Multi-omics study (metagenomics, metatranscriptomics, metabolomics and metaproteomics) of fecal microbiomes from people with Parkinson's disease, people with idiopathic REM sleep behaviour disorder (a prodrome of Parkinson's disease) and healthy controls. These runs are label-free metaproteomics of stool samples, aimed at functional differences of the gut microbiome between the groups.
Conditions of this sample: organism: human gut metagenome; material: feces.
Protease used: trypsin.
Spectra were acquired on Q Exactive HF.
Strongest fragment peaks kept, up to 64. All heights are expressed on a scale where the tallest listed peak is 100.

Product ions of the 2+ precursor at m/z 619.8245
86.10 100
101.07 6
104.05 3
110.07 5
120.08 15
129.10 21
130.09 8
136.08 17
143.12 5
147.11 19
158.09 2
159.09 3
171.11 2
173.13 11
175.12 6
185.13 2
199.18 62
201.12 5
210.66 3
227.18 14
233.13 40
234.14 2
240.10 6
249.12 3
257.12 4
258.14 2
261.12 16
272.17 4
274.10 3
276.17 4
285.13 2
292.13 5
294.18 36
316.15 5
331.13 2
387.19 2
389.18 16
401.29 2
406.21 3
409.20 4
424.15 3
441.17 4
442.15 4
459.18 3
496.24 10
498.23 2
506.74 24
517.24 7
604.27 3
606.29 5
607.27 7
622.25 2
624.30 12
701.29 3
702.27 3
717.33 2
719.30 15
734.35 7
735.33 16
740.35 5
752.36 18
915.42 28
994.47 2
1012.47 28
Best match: ILPYQQSDFK
Chance of being right: 99%
Could also be: n/a
Formula: C58H87N13O17 | Monoisotopic mass: 1237.6343 Da | Precursor error: +0.1 ppm | Explained intensity: 84% | Measured neutral mass: 1237.634 Da | Stretches of unproven order: none
Fragment ions:
- 86.10: imm(L/I)
- 101.07: imm(Q)
- 120.08: imm(F)
- 129.10: y1-H2O+
- 130.09: y1-NH3+
- 136.08: imm(Y)
- 147.11: y1+
- 199.18: a2+
- 227.18: b2+
- 233.13: int. PY-CO
- 257.12: int. QQ
- 261.12: int. PY
- 276.17: y2-H2O+
- 292.13: int. YQ
- 294.18: y2+
- 331.13: int. QSD
- 389.18: int. PYQ
- 409.20: y3+
- 459.18: int. QQSD
- 496.24: y4+
- 498.23: y8-NH3++
- 506.74: y8++
- 517.24: int. PYQQ
- 604.27: int. PYQQS
- 606.29: y5-H2O+
- 607.27: y5-NH3+
- 624.30: y5+
- 719.30: int. PYQQSD
- 734.35: y6-H2O+
- 735.33: y6-NH3+
- 752.36: y6+
- 915.42: y7+
- 994.47: y8-H2O+
- 1012.47: y8+